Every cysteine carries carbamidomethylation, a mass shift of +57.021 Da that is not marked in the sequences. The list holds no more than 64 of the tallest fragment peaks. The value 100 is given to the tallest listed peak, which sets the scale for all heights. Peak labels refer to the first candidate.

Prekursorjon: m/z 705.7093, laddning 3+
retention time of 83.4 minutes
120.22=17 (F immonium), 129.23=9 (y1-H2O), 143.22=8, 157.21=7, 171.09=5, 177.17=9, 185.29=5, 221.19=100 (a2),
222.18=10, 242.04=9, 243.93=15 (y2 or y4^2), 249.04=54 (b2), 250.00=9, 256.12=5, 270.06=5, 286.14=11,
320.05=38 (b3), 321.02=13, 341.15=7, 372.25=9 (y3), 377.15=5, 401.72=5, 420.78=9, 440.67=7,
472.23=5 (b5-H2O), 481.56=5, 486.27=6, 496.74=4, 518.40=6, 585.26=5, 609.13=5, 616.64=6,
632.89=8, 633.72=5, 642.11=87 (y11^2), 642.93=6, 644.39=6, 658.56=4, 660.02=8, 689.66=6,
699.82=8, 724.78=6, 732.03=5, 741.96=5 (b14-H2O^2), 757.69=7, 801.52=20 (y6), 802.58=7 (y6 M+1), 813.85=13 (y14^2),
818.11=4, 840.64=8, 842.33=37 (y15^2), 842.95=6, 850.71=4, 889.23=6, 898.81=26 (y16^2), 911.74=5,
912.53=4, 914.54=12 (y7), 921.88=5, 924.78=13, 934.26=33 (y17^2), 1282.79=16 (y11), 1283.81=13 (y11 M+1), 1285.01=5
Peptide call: TFALGLDDPGTILWQDKPK
Certainty: 0.99
Monoisotopic mass: 2114.1048 Da; Precursor error: +0.6 ppm; Backbone bonds with an ion: 8 of 18; Protein match: Methanol dehydrogenase, alpha subunit (mxaF, A0A1P8QPB7); Organism: Methylorubrum extorquens; Observed mass: 2114.106 Da; Residues the ladder does not order: T1-F2, L6-D8, P9-I12, W14-D16, K17-K19

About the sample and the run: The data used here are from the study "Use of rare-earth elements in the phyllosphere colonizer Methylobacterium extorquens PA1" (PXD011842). This sample is of Methylorubrum extorquens PA1 origin. The sample: strain: PA1; material: bacterial cells. Protease used: trypsin. Fragmentation by HCD; spectra measured on Orbitrap Fusion. Fragment masses are of low resolution, good to about 0.5 m/z.